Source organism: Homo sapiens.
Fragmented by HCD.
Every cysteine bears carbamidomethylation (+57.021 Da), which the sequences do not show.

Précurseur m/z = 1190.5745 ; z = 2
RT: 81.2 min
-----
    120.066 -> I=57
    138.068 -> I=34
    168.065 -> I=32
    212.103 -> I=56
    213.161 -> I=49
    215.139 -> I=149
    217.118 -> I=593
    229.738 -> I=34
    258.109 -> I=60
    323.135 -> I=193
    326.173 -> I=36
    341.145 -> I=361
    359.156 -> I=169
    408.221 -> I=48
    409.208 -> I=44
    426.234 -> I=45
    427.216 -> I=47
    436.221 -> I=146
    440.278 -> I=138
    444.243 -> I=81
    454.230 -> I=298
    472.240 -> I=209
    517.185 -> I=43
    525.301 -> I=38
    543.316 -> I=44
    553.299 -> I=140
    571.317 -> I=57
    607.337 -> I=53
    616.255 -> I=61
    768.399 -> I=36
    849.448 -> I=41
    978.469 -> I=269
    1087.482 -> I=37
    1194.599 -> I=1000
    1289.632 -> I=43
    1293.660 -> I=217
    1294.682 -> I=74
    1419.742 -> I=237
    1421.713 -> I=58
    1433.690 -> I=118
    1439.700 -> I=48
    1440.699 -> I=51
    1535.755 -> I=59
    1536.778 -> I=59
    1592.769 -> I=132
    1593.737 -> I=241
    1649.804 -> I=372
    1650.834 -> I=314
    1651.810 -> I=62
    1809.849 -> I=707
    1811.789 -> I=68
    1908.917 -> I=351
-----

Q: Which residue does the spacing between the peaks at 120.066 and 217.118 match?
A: The difference is 97.052, which corresponds to proline (P), residue mass 97.053.

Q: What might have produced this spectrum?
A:
1. EGATLVCGGNQVPRPGFFFEPT (confidence 0.99)

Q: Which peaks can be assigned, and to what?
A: y1 120.07, LV internal 213.16, TL internal 215.14, y2 217.12, b3 258.11, b4-H2O 341.15, b4 359.16, a5 444.24, b5-H2O 454.23, b5 472.24, a6 543.32, b6-H2O 553.30, b6 571.32, y13^2 768.40, b11 1087.48, y10 1194.60, y11 1293.66, y12 1421.71, b14 1439.70, b14 isotope 1440.70, y13 1535.76, b15 1536.78, y14 1592.77, y15 1649.80, y16 1809.85, y17 1908.92

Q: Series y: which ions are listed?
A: y1, y2, y10, y11, y12, y13, y14, y15, y16 and y17.